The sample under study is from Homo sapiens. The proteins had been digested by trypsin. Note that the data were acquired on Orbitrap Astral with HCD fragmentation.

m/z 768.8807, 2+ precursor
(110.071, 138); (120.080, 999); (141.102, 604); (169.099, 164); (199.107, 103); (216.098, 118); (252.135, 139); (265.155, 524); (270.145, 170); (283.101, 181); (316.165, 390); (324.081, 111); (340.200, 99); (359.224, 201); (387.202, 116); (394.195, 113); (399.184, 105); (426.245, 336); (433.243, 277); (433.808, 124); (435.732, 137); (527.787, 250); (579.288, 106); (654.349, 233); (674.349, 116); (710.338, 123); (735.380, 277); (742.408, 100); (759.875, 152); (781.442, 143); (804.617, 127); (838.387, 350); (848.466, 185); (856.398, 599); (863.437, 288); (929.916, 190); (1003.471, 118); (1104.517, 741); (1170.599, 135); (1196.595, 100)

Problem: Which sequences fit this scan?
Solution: (tmtpro)-YADDSFTPAFV
Est. probability: 99%
Alternatives: -

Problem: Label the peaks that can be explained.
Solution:
* 265.155 = y2
* 433.243 = y4
* 654.349 = b3
* 856.398 = b5
* 1003.471 = b6
* 1104.517 = b7
* 838.387 = b5-H2O
* 759.875 = precursor-H2O^2
* 141.102 = int PA-CO
* 169.099 = int PA
* 199.107 = int TP
* 252.135 = int TPA-H2O
* 270.145 = int TPA
* 316.165 = int PAF
* 120.080 = imm(F)